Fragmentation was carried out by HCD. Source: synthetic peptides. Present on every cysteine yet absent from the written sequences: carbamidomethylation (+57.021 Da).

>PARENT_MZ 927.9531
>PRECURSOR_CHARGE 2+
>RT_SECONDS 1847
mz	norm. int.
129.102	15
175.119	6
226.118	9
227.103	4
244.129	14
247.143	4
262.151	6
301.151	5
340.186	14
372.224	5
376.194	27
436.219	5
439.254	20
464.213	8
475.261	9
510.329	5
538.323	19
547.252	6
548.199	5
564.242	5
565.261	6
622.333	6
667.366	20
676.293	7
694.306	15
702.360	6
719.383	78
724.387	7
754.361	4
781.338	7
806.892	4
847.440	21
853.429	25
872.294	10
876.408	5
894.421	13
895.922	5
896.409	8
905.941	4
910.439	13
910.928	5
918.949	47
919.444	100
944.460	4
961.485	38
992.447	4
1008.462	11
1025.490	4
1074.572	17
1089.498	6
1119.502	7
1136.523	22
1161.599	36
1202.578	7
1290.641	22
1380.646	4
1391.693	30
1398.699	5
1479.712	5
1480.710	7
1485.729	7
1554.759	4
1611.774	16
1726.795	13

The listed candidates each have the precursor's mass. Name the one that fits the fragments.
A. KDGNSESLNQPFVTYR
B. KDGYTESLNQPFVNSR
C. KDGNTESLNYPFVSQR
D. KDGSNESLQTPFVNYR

Choice B (KDGYTESLNQPFVNSR). The b and y ion matches total 6 for A, 26 for B, 6 for C and 6 for D.

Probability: 99%
Fragment matches: 175.119 y1, 226.118 b2-H2O, 227.103 b2-NH3, 244.129 b2, 247.143 internal FV, 262.151 y2, 301.151 b3, 376.194 y3, 436.219 a4, 464.213 b4, 475.261 y4, 547.252 b5-H2O, 565.261 b5, 622.333 y5, 676.293 b6-H2O, 694.306 b6, 702.360 y6-NH3, 719.383 y6, 781.338 b7, 847.440 y7, 876.408 b8-H2O, 894.421 b8, 918.949 parent-H2O^2, 919.444 parent-NH3^2, 944.460 y8-NH3, 961.485 y8, 1008.462 b9, 1074.572 y9, 1119.502 b10-NH3, 1136.523 b10, 1161.599 y10, 1290.641 y11, 1380.646 b12, 1391.693 y12, 1479.712 b13, 1480.710 b13 isotope, 1554.759 y13, 1611.774 y14, 1726.795 y15